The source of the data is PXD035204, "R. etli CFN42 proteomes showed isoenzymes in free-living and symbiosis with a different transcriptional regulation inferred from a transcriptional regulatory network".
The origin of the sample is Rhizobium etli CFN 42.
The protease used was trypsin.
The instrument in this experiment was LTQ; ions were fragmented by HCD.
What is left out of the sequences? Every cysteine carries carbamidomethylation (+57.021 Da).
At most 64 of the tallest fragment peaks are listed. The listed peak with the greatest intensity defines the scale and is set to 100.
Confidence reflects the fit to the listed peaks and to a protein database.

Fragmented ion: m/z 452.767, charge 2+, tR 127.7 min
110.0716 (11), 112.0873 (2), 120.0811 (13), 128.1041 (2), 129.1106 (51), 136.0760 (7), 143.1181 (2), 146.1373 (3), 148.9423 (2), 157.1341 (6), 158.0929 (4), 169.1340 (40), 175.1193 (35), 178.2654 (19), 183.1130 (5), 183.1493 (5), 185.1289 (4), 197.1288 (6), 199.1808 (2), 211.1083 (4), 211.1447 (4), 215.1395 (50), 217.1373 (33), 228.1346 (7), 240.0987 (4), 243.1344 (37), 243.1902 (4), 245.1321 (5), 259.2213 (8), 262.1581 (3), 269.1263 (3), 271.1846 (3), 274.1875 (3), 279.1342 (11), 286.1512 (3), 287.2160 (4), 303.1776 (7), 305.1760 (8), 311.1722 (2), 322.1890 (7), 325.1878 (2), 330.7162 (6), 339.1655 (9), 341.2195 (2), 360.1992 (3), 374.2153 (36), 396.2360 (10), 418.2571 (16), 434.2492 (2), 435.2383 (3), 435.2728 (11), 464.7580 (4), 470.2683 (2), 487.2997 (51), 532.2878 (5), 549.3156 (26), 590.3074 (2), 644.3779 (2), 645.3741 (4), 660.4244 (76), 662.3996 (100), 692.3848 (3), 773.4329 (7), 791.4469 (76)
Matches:
#1 IELNLFR [99%]
PTMs: none
Formula: C42H69N11O11
Calculated mass: 903.5178 Da
Intensity explained: 43%
Cleavages seen: 6 of 6
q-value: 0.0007
Protein: Probable transcriptional regulator protein (RHE_CH03722, Q2K3V9)
Protein positions: 201-207
Taxon: Rhizobium etli
Observed mass: 903.519 Da
Order not fixed by the main ion series: none
Fragment ions: 175.1193: y1 | 322.1890: y2 | 435.2728: y3 | 549.3156: y4 | 662.3996: y5 | 791.4469: y6 | 243.1344: b2 | 158.0929: y1-NH3 | 532.2878: y4-NH3 | 645.3741: y5-NH3 | 773.4329: y6-H2O | 215.1395: a2 | 228.1346: internal LN | 341.2195: internal LNL | 112.0873: imm. R-NH3 | 120.0811: imm. F